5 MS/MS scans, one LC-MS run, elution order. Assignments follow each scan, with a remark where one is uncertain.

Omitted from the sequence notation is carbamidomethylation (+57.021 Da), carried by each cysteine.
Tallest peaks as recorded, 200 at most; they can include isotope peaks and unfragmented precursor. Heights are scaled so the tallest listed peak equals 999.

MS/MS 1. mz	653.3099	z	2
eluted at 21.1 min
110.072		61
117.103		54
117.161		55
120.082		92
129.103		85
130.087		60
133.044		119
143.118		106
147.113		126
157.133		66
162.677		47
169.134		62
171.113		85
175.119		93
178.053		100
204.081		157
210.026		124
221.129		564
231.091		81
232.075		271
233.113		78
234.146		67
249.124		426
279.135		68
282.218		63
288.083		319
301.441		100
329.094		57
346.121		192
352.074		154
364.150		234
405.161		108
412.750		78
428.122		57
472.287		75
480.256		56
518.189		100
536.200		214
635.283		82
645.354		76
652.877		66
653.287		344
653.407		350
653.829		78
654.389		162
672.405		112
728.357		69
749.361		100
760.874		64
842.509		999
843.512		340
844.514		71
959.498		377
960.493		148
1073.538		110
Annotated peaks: y8+ (959.498); b2+ (232.075); b3+ (346.121); a2+ (204.081); y1+ (147.113); a1+ (133.044); y9+ (1073.538); y6+ (749.361); y1-H2O+ (129.103); y2+ (234.146); y1-NH3+ (130.087); b3-NH3+ (329.094); y8++ (480.256)
Matches:
1. CANPLQQQMSK selected as M+1: secure
Intensity explained: 21%

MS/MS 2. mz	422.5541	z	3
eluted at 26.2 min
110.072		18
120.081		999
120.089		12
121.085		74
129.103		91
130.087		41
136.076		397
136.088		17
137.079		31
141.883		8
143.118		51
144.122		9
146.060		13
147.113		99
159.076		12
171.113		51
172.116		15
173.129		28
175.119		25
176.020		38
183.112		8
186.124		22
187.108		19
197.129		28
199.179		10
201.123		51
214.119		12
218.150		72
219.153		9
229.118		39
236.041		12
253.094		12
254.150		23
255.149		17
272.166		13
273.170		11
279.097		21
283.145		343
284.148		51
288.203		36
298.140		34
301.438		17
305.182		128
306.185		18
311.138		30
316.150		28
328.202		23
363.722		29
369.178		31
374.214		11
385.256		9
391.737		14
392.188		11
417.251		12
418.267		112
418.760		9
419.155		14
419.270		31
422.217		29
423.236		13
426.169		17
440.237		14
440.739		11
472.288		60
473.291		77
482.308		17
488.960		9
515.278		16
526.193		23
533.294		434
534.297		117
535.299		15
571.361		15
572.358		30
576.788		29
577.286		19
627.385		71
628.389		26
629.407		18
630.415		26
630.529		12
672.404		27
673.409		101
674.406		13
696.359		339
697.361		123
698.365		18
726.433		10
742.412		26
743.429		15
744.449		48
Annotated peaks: y5+ (627.385); a2+ (143.118); b2+ (171.113); y2+ (288.203); b4-H2O+ (369.178); b6-H2O++ (311.138); y10++ (576.788); y5+ iso1 (628.389); y6+ (742.412); y1+ (175.119); y10++ iso1 (577.286); imm(H) (110.072); b2+ iso1 (172.116); y7++ (440.237); y3+ (417.251); y7++ iso1 (440.739); a2+ iso1 (144.122)
Matches:
1. LGDTHDPIEIR: probable
Precursor mass error: -0.5 ppm
Intensity explained: 9%

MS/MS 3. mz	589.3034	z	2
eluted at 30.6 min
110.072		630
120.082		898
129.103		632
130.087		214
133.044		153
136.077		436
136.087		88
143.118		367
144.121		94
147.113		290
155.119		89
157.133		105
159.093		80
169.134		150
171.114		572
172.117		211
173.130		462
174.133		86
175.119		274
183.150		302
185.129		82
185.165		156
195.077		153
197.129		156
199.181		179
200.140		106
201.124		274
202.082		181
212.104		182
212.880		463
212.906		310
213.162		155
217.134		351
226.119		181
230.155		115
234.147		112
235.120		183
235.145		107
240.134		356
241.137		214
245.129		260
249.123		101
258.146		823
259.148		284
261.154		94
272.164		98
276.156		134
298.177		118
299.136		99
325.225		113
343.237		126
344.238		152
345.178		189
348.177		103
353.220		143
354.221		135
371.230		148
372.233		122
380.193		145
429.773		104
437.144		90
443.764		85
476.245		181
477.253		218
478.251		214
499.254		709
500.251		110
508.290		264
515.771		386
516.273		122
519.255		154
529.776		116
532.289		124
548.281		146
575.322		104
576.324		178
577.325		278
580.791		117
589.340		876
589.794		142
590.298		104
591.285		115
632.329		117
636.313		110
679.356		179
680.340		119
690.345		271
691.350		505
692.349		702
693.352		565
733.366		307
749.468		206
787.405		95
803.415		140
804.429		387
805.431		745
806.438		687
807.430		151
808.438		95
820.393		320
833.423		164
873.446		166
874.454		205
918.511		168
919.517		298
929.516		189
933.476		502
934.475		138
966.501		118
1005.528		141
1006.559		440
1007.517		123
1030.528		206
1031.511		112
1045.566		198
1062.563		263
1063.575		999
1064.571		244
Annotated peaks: imm(F) (120.082); y5+ (499.254); imm(H) (110.072); y9+ (933.476); y10++ (515.771); a2+ (217.134); y8+ (820.393); y7+ (733.366); b2+ (245.129); y10+ (1030.528); y3+ (345.178); b6+ (679.356); b8+ (833.423); int. PGPQ (380.193); y9+ iso1 (934.475); int. PLSPH (532.289); y10++ iso1 (516.273); int. PLS (298.177); p-NH3++ (580.791); b10++ (529.776); y6+ (636.313)
Matches:
1. FPLSPHPGPQT: secure
Precursor mass error: -0.4 ppm
Intensity explained: 21%

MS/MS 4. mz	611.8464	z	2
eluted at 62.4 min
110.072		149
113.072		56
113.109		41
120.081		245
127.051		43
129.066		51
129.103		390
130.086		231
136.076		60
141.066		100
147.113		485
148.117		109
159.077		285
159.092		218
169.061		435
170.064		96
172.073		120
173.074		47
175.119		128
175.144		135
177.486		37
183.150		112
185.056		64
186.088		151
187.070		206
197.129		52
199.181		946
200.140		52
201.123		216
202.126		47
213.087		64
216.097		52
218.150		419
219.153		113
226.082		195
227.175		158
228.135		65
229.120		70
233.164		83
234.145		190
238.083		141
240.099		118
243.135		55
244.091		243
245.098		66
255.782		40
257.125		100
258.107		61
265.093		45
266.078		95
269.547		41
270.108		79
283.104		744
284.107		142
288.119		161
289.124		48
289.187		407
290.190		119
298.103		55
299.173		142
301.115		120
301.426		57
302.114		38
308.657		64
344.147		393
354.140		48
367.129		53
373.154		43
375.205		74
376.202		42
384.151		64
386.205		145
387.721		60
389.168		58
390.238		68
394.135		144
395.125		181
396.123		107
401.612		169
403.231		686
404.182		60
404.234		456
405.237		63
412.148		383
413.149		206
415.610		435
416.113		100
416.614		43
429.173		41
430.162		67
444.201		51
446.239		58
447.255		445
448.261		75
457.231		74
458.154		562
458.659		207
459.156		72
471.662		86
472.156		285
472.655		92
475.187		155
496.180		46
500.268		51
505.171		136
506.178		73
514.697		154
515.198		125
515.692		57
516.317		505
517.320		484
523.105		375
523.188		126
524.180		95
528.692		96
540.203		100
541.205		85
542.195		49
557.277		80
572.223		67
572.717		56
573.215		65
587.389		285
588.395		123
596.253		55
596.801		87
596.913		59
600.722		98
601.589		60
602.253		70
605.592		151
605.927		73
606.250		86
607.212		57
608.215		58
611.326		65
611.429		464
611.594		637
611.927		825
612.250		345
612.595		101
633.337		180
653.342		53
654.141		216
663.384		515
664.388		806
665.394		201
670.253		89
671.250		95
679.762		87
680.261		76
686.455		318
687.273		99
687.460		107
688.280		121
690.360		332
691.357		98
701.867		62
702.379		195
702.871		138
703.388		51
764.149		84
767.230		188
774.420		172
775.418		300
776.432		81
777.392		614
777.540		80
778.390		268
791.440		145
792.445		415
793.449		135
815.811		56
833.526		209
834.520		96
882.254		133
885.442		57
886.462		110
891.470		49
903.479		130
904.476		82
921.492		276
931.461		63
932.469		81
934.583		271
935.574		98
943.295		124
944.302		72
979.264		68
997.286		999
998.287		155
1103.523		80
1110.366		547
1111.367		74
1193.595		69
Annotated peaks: y6+ (686.455); b2+ (159.077); y5+ (587.389); imm(F) (120.081); y7+ (833.526); b3+ (288.119); y1+ (175.119); y5+ iso1 (588.395); y6+ iso1 (687.460); b2-H2O+ (141.066); b3-H2O+ (270.108); b4+ (389.168); b3+ iso1 (289.124)
Matches:
1. TGETFVTLVVR selected as M+1: probable
Intensity explained: 6%

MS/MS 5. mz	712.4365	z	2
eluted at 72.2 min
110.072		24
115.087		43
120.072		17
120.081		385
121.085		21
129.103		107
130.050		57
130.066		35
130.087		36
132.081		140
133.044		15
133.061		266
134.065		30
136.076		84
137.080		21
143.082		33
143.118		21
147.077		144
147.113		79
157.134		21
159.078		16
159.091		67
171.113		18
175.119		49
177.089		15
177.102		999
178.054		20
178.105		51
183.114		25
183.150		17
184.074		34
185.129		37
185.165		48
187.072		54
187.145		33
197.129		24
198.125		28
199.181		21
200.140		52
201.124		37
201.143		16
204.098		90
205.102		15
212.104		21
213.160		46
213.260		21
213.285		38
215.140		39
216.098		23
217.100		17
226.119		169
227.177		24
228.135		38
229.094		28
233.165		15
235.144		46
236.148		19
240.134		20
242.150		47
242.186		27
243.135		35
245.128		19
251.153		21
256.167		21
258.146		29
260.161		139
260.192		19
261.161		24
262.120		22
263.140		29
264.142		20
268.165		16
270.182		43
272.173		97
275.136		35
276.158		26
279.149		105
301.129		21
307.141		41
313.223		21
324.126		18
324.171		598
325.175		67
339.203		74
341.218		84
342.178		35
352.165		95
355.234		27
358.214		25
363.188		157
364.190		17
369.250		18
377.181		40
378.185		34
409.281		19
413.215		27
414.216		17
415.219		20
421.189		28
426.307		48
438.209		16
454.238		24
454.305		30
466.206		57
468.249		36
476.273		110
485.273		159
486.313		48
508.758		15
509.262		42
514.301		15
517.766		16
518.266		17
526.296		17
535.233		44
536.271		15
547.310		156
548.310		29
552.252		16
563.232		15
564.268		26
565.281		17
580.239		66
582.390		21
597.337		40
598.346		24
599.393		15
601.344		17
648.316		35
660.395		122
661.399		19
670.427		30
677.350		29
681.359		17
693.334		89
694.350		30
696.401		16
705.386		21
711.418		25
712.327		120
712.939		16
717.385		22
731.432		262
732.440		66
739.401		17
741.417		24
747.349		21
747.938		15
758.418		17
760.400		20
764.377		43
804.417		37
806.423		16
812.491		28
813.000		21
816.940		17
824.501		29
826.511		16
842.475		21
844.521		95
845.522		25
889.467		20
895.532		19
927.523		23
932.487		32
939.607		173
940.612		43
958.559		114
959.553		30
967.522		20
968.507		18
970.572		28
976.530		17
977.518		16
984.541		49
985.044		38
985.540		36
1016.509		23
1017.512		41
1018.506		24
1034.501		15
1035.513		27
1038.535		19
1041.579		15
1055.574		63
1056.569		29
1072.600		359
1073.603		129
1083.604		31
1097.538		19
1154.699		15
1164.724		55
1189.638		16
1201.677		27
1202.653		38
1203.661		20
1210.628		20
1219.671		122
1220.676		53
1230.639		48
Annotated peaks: imm(F) (120.081); b9+ (939.607); y4+ (485.273); y1+ (147.077); y2+ (260.161); a2+ (129.103); b4+ (341.218); y1-NH3+ (130.050); b11+ (1164.724); a5+ (426.307); y2-H2O+ (242.150); b9+ iso1 (940.612); b3+ (270.182); y4-NH3+ (468.249); y2-NH3+ (243.135); b5+ (454.305); y8+ (970.572); a3+ (242.186); a4+ (313.223); y7+ (842.475); imm(F) iso1 (121.085); y10+ (1154.699)
Matches:
1. VGIALKPFLPQLQ: uncertain

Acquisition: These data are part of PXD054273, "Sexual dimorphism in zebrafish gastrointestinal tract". The sample material stems from Danio rerio. Sample conditions: material: gastrointestinal tract. The protease used was trypsin. Mass spectrometer Q Exactive HF, fragmentation HCD.